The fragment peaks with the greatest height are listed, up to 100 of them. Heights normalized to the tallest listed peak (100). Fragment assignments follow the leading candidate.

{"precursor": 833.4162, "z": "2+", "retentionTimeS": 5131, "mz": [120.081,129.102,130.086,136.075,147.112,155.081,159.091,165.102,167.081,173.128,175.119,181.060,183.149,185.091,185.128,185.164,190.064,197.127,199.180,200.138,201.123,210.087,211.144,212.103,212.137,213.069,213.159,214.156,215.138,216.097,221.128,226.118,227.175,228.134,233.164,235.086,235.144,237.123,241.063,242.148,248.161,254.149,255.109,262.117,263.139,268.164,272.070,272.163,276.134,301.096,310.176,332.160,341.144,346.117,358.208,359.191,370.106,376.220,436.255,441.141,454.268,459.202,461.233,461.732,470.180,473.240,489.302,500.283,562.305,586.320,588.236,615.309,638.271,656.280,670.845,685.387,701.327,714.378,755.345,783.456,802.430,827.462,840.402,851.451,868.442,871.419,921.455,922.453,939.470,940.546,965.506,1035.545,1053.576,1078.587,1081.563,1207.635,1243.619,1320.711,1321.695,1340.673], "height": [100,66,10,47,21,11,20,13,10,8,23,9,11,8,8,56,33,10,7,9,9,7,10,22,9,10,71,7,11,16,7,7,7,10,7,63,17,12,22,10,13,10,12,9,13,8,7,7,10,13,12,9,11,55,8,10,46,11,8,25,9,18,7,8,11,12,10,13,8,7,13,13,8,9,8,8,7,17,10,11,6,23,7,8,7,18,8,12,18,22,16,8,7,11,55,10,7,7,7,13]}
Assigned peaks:
120.081,immonium F
129.102,y1-H2O+
130.086,y1-NH3+
147.112,y1+
190.064,a1+
248.161,y2+
346.117,b2+
358.208,y3-H2O+
359.191,y3-NH3+
376.220,y3+
459.202,b3+
489.302,y4+
588.236,b4+
701.327,b5+
851.451,y7+
965.506,y8+
1078.587,y9+
1207.635,y10+
1320.711,y11+
Putative peptide: (+57.02)-C(+57.02)QLEINFNTLQTK 75%; else something else 25%

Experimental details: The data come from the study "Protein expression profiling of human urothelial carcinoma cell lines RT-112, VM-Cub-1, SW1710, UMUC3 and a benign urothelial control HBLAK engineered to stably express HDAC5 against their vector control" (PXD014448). Taxon: Homo sapiens. Sample conditions: strain: UM-UC-3; material: cultured cells; genotype: HDAC5 overexpression (lentiviral); health: urothelial carcinoma; medium: DMEM GlutaMAX with 10% fetal calf serum. The proteins were cleaved with trypsin. The measurements used Q Exactive as the mass spectrometer and HCD for fragmentation.